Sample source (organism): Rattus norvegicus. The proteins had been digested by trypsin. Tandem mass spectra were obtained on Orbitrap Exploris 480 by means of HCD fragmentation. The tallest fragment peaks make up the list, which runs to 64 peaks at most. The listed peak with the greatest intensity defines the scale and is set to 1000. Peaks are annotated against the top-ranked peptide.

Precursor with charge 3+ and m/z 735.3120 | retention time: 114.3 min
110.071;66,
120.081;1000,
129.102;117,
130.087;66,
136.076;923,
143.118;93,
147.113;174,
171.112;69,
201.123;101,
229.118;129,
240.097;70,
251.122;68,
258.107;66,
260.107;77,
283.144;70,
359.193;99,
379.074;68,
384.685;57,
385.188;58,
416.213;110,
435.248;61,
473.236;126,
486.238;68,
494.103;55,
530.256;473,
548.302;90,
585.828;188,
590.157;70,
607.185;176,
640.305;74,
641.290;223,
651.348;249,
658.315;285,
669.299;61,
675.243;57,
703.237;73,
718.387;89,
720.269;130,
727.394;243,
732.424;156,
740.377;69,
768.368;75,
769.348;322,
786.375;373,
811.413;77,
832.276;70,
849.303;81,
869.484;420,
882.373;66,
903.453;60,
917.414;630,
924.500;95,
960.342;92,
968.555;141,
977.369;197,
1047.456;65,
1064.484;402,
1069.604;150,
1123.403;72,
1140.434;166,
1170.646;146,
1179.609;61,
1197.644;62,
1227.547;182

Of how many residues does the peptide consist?
Residue count: 19.

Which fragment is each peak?
y1 +K at 147.113, y3 +PD at 359.193, y4 +G at 416.213, y5 +G at 473.236, y6 +G at 530.256, y7 +Q at 658.315, y8 +Q at 786.375, y9 +M at 917.414, y10 +F at 1064.484, y11 +Y at 1227.547, b2 +ID at 229.118, b5 +C[+45.9877]DN at 607.185, b6 +L at 720.269, b8 +EQ at 977.369, b9 +Y at 1140.434, y1-H2O at 129.102, y1-NH3 at 130.087, y7-H2O at 640.305, y7-NH3 at 641.290, y8-H2O at 768.368, y8-NH3 at 769.348, y8-H2O++ at 384.685, y10-NH3 at 1047.456, y12-H2O++ at 669.299, b5-NH3 at 590.157, b6-NH3 at 703.237, b8-NH3 at 960.342, b9-NH3 at 1123.403, a2 at 201.123, int EQ-H2O at 240.097, int EQ at 258.107, int MQ at 260.107, int C[+45.9877]DN at 379.074, int DC[+45.9877]DN at 494.103, F immonium at 120.081, Y immonium at 136.076

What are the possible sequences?
IDC[+45.9877]DNLEQYFMQQGGGPDK
Confidence: confident